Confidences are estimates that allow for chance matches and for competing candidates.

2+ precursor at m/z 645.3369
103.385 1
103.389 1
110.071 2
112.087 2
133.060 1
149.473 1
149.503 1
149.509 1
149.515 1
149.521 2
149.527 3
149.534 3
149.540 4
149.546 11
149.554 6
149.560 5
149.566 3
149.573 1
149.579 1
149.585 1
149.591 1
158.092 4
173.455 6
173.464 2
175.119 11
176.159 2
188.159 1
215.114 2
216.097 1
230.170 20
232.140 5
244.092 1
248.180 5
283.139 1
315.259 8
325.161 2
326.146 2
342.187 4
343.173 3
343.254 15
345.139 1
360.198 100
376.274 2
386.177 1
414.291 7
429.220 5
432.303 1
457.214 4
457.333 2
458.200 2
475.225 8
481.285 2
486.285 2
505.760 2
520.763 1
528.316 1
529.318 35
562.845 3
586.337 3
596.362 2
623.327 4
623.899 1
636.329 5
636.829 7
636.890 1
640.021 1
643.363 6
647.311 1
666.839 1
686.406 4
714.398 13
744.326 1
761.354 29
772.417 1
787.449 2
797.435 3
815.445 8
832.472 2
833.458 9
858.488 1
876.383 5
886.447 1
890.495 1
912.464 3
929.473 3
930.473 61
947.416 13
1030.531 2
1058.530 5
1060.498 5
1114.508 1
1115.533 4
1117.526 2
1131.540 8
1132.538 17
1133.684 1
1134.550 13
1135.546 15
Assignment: (+229.16)-LADGGATN(+0.98)QGR
Estimated confidence: 99%
Mods: a TMT 6/10/11-plex tag on the N-terminus and deamidation on N8 | Explained intensity: 68% | Neutral mass: 1288.659 Da
Annotation: 112.087 (Imm-R-17); 158.092 (y1-17); 175.119 (y1); 215.114 (y2-17); 216.097 (internal N(+0.98)Q-28); 230.170 (tag ion); 232.140 (y2); 244.092 (internal N(+0.98)Q); 315.259 (a1); 342.187 (y3-18); 343.173 (y3-17); 343.254 (b1); 345.139 (internal TN(+0.98)Q); 360.198 (y3); 414.291 (b2); 457.214 (y4-18); 458.200 (y4-17); 475.225 (y4); 529.318 (b3); 586.337 (b4); 636.329 (prec-18(2+)); 636.829 (prec-18(2+)+i); 643.363 (b5); 647.311 (y6); 686.406 (a6); 714.398 (b6); 744.326 (y8-17); 761.354 (y8); 787.449 (a7); 797.435 (b7-18); 815.445 (b7); 876.383 (y9); 912.464 (b8-18); 930.473 (b8); 947.416 (y10); 1030.531 (a9); 1058.530 (b9)

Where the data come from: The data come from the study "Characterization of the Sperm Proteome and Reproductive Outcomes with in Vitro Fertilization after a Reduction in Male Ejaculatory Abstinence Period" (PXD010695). Sample organism: Homo sapiens. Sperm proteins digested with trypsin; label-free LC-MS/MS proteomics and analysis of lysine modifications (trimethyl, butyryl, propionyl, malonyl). Recorded for this sample: material: sperm from semen; clinical group: normal. The peptides come from proteins digested with trypsin. Instrument and fragmentation method: Orbitrap Fusion, HCD.